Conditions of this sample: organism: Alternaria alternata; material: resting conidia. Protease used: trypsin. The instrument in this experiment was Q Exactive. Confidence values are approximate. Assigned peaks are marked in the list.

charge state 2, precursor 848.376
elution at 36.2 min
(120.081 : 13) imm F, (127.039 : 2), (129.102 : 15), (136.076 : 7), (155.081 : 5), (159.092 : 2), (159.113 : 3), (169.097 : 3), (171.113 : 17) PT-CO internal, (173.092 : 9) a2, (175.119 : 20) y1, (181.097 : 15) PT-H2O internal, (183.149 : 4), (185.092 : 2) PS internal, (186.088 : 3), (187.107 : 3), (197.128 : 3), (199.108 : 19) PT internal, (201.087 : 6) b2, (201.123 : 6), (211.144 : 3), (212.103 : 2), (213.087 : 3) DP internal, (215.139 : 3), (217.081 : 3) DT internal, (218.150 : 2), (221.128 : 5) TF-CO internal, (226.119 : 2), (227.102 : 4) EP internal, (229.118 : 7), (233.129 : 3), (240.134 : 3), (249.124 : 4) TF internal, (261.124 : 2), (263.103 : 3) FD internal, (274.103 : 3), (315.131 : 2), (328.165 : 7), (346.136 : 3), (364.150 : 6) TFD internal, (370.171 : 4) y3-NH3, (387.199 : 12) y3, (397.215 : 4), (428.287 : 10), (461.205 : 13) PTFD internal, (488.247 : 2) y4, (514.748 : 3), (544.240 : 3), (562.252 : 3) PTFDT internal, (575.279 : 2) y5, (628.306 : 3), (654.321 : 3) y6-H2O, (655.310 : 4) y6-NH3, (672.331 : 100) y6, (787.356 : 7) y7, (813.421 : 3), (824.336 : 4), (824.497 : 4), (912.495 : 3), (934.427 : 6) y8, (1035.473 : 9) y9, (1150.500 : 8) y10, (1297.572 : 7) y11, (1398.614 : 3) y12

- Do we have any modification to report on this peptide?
  No modifications to list.

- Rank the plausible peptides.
  AEPTFDTFDPSTPDR (confidence 0.99)

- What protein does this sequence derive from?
  Nephrocystin 3-like N-terminal domain-containing protein (CC77DRAFT_972484, A0A177D8A3, Alternaria alternata), residues 890 to 904; it is shared, with other genes numbering 1.

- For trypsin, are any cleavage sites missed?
  No site was missed.

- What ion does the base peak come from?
  That's y6 at m/z 672.331, in other words the last 6 residues (PSTPDR), charge 1+.